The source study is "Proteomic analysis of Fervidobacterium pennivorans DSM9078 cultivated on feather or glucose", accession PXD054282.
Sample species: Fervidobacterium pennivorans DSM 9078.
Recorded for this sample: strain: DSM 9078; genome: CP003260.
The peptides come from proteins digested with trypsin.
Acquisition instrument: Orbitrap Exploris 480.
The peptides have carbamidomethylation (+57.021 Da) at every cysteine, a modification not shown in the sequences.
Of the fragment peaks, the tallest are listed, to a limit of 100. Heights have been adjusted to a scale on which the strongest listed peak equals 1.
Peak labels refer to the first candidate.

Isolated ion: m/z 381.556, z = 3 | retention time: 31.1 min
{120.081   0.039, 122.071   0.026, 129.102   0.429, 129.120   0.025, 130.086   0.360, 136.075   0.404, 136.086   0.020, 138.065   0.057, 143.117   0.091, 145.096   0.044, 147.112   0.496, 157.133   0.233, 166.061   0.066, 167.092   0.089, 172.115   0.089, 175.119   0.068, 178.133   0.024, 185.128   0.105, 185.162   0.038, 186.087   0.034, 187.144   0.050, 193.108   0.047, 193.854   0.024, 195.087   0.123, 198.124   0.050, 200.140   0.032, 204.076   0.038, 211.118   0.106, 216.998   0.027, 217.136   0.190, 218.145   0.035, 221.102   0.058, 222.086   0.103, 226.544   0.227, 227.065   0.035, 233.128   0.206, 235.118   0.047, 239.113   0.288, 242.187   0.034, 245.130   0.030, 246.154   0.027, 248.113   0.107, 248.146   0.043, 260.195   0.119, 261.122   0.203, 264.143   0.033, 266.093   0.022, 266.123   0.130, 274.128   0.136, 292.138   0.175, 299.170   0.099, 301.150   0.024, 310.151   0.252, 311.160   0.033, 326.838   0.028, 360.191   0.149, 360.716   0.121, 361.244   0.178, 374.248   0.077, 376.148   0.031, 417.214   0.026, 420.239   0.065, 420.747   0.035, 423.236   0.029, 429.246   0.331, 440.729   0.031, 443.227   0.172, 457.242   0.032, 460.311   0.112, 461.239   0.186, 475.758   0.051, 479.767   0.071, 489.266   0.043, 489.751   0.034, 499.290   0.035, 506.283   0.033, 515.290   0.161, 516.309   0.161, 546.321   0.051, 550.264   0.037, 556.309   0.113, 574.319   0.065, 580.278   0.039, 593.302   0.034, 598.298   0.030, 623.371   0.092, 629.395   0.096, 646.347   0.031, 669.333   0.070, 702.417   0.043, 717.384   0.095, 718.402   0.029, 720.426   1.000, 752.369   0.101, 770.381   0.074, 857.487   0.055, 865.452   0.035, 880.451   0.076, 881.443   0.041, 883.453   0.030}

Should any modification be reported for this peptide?
The answer is no.

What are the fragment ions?
147.112	y1 +K
260.195	y2 +I
361.244	y3 +T
460.311	y4 +V
623.371	y5 +Y
720.426	y6 +P
360.716	y6++
857.487	y7 +H
429.246	y7++
479.767	y8++ +T
515.290	y9++ +A
185.128	b2 +LA
423.236	b4 +TH
883.453	b8
129.102	y1-H2O
130.086	y1-NH3
242.187	y2-H2O
702.417	y6-H2O
420.239	y7-H2O++
506.283	y9-H2O++
865.452	b8-H2O
157.133	a2
292.138	ATH-H2O internal
310.151	ATH internal
360.191	PYV internal
461.239	PYVT internal
574.319	PYVTI internal
136.075	Imm-Y

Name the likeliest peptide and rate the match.
LATHPYVTIK (99%)

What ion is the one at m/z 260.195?
Assignment for m/z 260.195: y2, i.e. the last 2 residues (IK), charge 1+.

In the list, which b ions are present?
b2, b4 and b8.

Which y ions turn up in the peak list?
y1, y2, y3, y4, y5, y6, y7, y8 and y9.

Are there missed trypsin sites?
Missed sites: 0.